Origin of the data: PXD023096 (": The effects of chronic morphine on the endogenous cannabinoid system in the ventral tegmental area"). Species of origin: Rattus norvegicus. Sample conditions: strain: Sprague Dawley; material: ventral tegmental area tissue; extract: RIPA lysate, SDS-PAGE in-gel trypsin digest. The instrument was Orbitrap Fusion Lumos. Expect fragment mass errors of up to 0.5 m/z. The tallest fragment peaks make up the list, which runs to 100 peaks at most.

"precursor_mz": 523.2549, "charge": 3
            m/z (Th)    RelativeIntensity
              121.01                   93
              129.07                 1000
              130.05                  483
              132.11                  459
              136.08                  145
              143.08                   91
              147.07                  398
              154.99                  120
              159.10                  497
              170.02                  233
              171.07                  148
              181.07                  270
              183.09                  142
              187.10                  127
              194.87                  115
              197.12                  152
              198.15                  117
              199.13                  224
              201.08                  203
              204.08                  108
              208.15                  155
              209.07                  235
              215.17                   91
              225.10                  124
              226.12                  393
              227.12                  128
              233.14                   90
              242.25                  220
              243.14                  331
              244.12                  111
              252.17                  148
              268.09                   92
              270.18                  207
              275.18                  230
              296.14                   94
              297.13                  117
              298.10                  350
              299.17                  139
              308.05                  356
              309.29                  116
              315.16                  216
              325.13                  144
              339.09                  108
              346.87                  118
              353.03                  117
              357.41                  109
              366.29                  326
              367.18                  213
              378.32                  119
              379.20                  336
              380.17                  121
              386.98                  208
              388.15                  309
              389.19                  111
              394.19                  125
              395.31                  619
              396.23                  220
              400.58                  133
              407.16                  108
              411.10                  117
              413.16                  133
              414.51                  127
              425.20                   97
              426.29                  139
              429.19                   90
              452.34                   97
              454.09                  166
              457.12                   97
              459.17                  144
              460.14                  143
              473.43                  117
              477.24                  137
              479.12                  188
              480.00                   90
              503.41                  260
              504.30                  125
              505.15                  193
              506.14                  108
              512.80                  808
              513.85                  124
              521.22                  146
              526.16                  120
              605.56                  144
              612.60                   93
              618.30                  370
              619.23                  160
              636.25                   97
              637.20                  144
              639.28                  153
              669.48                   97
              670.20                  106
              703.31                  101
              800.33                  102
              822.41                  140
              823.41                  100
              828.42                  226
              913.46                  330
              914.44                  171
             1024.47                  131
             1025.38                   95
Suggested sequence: NQWQLS[Phospho]LDDLKK
P(correct): 99%
Molecular formula: C66H107N18O24P | Mass error: -0.9 ppm | Bonds covered: 9 of 11 | Source protein: 2',3'-cyclic-nucleotide 3'-phosphodiesterase (Cnp, P13233) | Taxon: Rattus norvegicus | Neutral mass: 1566.743 Da | Stretches of unproven order: N1-Q2, Q4-L5
Ion assignments: 147.07 = y1, 275.18 = y2, 388.15 = y3, 503.41 = y4, 618.30 = y5, 366.29 = y6++, 243.14 = b2, 429.19 = b3, 670.20 = b5, 129.07 = y1-H2O, 225.10 = b2-H2O, 411.10 = b3-H2O, 159.10 = immonium W, 389.19 = y3 isotope, 619.23 = y5 isotope